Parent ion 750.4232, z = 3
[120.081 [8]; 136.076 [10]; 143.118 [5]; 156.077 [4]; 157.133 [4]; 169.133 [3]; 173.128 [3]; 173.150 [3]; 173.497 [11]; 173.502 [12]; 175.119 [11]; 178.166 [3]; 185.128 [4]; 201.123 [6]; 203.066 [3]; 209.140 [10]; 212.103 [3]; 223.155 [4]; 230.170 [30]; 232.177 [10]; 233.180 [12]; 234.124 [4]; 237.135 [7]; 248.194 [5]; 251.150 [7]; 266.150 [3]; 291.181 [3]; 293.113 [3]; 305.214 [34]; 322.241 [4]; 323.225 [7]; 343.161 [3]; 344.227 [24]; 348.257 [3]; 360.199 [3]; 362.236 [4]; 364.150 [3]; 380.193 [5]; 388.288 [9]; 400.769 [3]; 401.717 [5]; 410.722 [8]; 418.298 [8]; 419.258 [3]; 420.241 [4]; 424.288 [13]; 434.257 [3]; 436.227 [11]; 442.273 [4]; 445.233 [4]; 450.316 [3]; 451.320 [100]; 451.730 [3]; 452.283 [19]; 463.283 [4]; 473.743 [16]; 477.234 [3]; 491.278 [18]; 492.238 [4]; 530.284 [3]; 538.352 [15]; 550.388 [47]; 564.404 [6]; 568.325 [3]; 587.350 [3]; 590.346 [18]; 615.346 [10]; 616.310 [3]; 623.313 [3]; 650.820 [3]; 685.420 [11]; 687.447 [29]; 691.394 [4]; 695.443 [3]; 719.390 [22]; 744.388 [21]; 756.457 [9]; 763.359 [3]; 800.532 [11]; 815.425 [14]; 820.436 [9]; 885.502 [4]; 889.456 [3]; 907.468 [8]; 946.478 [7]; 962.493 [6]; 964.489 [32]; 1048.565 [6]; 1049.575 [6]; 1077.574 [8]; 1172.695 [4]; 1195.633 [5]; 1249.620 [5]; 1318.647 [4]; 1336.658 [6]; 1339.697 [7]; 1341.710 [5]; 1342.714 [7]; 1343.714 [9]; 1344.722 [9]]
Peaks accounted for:
y1	451.320
y2	550.388
y3	687.447
y3^2+	344.227
y4	800.532
y4^2+	400.769
y8	1172.695
b1	362.236
b2	491.278
b3	590.346
b4	719.390
b5	820.436
b6	907.468
b7	964.489
b8	1077.574
b10	1249.620
b11	1336.658
b6-H2O	889.456
b7-H2O	946.478
b11-H2O	1318.647
a2	463.283
a4	691.394
a8	1049.575
internal GIGD	343.161
tag ion	305.214
Putative peptide: (+304.21)-GEVETSGIGDSILHVK(+304.21)
Reliability: 0.99
Modifications: a TMTpro tag on the N-terminus and a TMTpro tag on K16; Chemical formula: C86[13C]14H167N21[15N]4O32; Precursor error: -3.7 ppm; Bonds covered: 14 of 15; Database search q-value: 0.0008; Measured neutral mass: 2248.248 Da; Order taken from the database: G9-D10

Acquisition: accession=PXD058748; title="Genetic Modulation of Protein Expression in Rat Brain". The sample comes from Rattus norvegicus. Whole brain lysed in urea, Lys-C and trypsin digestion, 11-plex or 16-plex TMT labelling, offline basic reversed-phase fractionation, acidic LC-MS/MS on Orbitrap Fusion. The digesting enzyme was trypsin. Spectra were acquired by HCD fragmentation; the instrument was Orbitrap Fusion.